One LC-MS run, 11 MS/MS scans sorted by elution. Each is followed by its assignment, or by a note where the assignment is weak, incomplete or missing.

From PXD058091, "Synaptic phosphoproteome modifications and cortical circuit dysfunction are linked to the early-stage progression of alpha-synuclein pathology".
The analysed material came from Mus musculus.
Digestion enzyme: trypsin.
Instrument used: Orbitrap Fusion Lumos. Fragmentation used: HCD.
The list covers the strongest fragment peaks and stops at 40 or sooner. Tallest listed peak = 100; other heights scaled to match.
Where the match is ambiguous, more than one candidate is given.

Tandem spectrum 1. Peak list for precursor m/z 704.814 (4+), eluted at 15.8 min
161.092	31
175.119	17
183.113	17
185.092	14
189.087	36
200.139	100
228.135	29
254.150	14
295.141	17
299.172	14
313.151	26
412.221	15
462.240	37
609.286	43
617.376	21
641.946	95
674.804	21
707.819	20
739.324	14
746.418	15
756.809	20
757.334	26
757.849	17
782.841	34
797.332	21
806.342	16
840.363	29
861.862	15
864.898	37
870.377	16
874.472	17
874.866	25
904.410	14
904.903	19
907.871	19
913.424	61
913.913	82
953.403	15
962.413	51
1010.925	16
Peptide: NLAKPGVTSTS[Phospho]DSEDEDDQEGEKKR via the M+1 peak [60%] or NLAKPGVTS[Phospho]TSDSEDEDDQEGEKKR via the M+1 peak [20%] or NLAKPGVT[Phospho]STSDSEDEDDQEGEKKR via the M+1 peak [10%] or NLAKPGVTST[Phospho]SDSEDEDDQEGEKKR via the M+1 peak [5%]
Source protein: PC4 and SFRS1-interacting protein (Psip1, Q99JF8)
Ion assignments (top candidate): 175.119 (y1), 200.139 (a2), 228.135 (b2), 254.150 (b5-NH3++), 299.172 (b3), 617.376 (y5), 674.804 (y11++), 739.324 (y12++), 746.418 (y6), 782.841 (y13++), 840.363 (y14++), 874.472 (y7), 874.866 (y15-H3PO4++)

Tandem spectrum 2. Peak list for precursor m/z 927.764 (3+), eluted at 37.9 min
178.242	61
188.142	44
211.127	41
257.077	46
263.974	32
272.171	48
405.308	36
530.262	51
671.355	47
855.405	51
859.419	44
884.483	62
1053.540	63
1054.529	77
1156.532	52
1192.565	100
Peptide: KQAEDTISNASSQLSS[Phospho]PPTSPQSSPR via the M+1 peak [25%] or KQAEDTISNASSQLS[Phospho]SPPTSPQSSPR via the M+1 peak [15%] or KQAEDTIS[Phospho]NASSQLSSPPTSPQSSPR via the M+1 peak [5%] or KQAEDTISNASS[Phospho]QLSSPPTSPQSSPR via the M+1 peak [5%]
Ion assignments (top candidate): 272.171 (y2), 671.355 (y6), 855.405 (b8-H2O), 859.419 (y8), 1053.540 (y10)

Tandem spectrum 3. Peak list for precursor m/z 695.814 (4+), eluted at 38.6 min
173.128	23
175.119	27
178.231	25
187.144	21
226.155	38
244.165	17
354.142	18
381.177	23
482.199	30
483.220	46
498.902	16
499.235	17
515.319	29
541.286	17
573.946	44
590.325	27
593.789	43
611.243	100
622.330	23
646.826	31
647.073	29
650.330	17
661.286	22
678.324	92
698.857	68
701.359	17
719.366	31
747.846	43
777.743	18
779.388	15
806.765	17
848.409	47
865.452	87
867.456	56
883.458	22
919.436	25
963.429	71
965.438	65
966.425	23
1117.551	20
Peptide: T[Phospho]LQRSLS[Phospho]DPKPLS[Phospho]PTAEESAKER [40%] or TLQRS[Phospho]LS[Phospho]DPKPLS[Phospho]PTAEESAKER [35%] or T[Phospho]LQRS[Phospho]LSDPKPLS[Phospho]PTAEESAKER [15%]
Source protein: Protein bassoon (Bsn, O88737)
Ion assignments (top candidate): 175.119 (y1), 498.902 (y13+++), 499.235 (y13+++ isotope), 573.946 (y15+++), 590.325 (y5), 593.789 (y11-H3PO4++), 650.330 (y12-H3PO4++), 698.857 (y13-H3PO4++), 701.359 (y6-H2O), 719.366 (y6), 747.846 (y13++), 779.388 (b6), 848.409 (y7), 919.436 (y8), 963.429 (b8-H3PO4), 1117.551 (y10)

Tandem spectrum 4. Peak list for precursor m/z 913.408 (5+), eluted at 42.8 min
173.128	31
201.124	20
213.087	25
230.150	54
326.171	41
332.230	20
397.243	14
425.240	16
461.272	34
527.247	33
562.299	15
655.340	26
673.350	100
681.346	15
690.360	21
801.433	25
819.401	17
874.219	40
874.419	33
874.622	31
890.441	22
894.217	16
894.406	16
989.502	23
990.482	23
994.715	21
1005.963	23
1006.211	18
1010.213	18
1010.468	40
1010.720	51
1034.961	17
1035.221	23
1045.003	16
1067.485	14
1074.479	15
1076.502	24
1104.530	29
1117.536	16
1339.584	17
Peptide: no peptide assigned

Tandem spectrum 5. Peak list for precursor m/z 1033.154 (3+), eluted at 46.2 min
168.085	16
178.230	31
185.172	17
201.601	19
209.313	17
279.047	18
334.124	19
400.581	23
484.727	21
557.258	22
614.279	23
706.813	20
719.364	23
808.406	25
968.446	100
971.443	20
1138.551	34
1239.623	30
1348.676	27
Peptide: DNLY[Phospho]LGIVLSAVVIITGC[Carbamidomethyl]FS[Phospho]YYQEAK via the M+1 peak [20%] or DNLY[Phospho]LGIVLSAVVIITGC[Carbamidomethyl]FSY[Phospho]YQEAK via the M+1 peak [5%] or DNLY[Phospho]LGIVLSAVVIITGC[Carbamidomethyl]FSYY[Phospho]QEAK via the M+1 peak [5%]
Ion assignments (top candidate): 968.446 (b8), 1239.623 (b11)

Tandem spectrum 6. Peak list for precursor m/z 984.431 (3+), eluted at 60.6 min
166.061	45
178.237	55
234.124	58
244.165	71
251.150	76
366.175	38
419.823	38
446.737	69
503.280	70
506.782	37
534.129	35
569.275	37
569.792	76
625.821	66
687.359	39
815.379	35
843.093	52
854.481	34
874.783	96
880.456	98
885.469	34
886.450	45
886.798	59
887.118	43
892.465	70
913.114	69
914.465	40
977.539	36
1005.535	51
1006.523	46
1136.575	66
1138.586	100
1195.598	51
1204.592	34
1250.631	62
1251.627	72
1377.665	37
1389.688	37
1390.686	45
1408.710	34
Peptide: IHDLREQLMNSSLGS[Phospho]GT[Phospho]ASLRS[Phospho]NPK [10%] or IHDLREQLMNSSLGS[Phospho]GT[Phospho]AS[Phospho]LRSNPK [10%] or IHDLREQLMNSS[Phospho]LGS[Phospho]GTAS[Phospho]LRSNPK [10%] or IHDLREQLMNSS[Phospho]LGS[Phospho]GTASLRS[Phospho]NPK [10%]
Ion assignments (top candidate): 244.165 (y2), 251.150 (b2), 366.175 (b3), 446.737 (b7++), 503.280 (b8++), 625.821 (b10++), 854.481 (y8-H3PO4), 892.465 (b7), 1005.535 (b8), 1136.575 (b9), 1250.631 (b10), 1251.627 (b10 isotope)

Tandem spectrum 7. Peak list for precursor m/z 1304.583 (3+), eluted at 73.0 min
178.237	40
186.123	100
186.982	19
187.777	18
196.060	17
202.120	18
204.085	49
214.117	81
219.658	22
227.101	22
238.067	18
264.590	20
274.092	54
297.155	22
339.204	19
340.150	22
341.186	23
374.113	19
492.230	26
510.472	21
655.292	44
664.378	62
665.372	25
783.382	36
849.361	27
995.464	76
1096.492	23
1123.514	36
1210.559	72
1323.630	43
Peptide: NVTESSSFSGGDNPHVLYS[Phospho]PEFRISGAPDKYESEK via the M+1 peak [20%] or NVT[Phospho]ESSSFSGGDNPHVLYSPEFRISGAPDKYESEK via the M+1 peak [5%] or NVTESSSFSGGDNPHVLYSPEFRIS[Phospho]GAPDKYESEK via the M+1 peak [5%] or NVTESS[Phospho]SFSGGDNPHVLYSPEFRISGAPDKYESEK via the M+1 peak [5%]
Ion assignments (top candidate): 186.123 (a2), 214.117 (b2), 227.101 (int PE), 297.155 (b3-H2O), 492.230 (y4), 655.292 (y5), 783.382 (y6), 995.464 (y8), 1123.514 (y10), 1210.559 (y11), 1323.630 (y12)

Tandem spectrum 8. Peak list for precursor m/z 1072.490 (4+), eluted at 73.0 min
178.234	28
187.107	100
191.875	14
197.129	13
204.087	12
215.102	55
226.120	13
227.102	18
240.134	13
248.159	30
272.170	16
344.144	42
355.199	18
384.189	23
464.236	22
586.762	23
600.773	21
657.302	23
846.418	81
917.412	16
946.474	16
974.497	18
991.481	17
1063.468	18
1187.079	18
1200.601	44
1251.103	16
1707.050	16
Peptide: DVEMGNS[Phospho]VIEENEMKKPYQLIAQDNEPEKPVADSETK via the M+2 peak [20%] or DVEMGNSVIEENEMKKPY[Phospho]QLIAQDN[Deamidated]EPEKPVADSETK via the M+1 peak [10%] or DVEMGN[Deamidated]SVIEENEMKKPY[Phospho]QLIAQDNEPEKPVADSETK via the M+1 peak [10%] or DVEMGNSVIEEN[Deamidated]EMKKPY[Phospho]QLIAQDNEPEKPVADSETK via the M+1 peak [10%]
Ion assignments (top candidate): 187.107 (a2), 197.129 (int PV), 215.102 (b2), 227.102 (int EP), 248.159 (y2), 344.144 (b3), 355.199 (int PEK), 464.236 (y4), 846.418 (y8), 1200.601 (y11), 1251.103 (b22-H3PO4++)

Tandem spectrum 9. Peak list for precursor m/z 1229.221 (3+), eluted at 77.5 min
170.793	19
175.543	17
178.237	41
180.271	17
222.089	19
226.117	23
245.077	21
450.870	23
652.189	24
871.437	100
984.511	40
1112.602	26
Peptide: KLEDAEKEEEQS[Phospho]MLAMEDEGTVQLPLEGHYR via the M+1 peak [40%] or KLEDAEKEEEQSMLAMEDEGT[Phospho]VQLPLEGHYR via the M+1 peak [15%]
Ion assignments (top candidate): 245.077 (int ED), 871.437 (y7), 984.511 (y8), 1112.602 (y9)

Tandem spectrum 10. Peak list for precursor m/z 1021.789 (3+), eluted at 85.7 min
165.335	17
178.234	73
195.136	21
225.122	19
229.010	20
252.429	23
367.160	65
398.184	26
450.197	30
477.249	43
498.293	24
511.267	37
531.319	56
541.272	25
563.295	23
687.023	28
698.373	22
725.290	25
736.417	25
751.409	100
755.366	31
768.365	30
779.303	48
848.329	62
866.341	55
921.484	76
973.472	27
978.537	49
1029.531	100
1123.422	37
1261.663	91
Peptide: S[Phospho]ERSGS[Phospho]LSPC[Carbamidomethyl]PPGDTLPWNLPLHEQK via the M+1 peak [20%] or S[Phospho]ERS[Phospho]GSLSPC[Carbamidomethyl]PPGDTLPWNLPLHEQK via the M+1 peak [20%] or SERS[Phospho]GS[Phospho]LSPC[Carbamidomethyl]PPGDTLPWNLPLHEQK via the M+1 peak [15%] or S[Phospho]ERSGSLS[Phospho]PC[Carbamidomethyl]PPGDTLPWNLPLHEQK via the M+1 peak [15%]
Ion assignments (top candidate): 367.160 (int PPGD), 398.184 (int PWN), 511.267 (int LPWN), 541.272 (y4), 751.409 (y6), 779.303 (b7-H3PO4), 866.341 (b8-H3PO4), 921.484 (y16++), 978.537 (y8), 1123.422 (b10-H3PO4), 1261.663 (y10)

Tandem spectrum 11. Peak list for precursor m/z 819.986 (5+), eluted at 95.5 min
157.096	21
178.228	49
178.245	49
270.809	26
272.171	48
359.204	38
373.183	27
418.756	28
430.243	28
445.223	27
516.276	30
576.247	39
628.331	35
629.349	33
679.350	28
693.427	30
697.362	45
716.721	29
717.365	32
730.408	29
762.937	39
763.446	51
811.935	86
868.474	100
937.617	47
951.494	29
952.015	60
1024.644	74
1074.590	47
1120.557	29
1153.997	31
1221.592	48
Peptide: RLS[Phospho]LQLPILHHAYLPSIGGVDASC[Carbamidomethyl]VS[Phospho]PC[Carbamidomethyl]VS[Phospho]PTASPR [45%] or RLS[Phospho]LQLPILHHAYLPSIGGVDAS[Phospho]C[Carbamidomethyl]VSPC[Carbamidomethyl]VS[Phospho]PTASPR [10%] or RLSLQLPILHHAY[Phospho]LPSIGGVDASC[Carbamidomethyl]VS[Phospho]PC[Carbamidomethyl]VS[Phospho]PTASPR [5%] or RLS[Phospho]LQLPILHHAYLPS[Phospho]IGGVDASC[Carbamidomethyl]VSPC[Carbamidomethyl]VS[Phospho]PTASPR [5%]
Ion assignments (top candidate): 157.096 (int GV), 272.171 (y2), 359.204 (y3), 430.243 (y4), 576.247 (y10++), 628.331 (y6), 693.427 (b6-H3PO4), 697.362 (y7-H3PO4), 730.408 (b12++), 762.937 (b13-H3PO4++), 811.935 (b13++), 868.474 (b14++), 951.494 (b16-H2O++), 952.015 (b16-NH3++)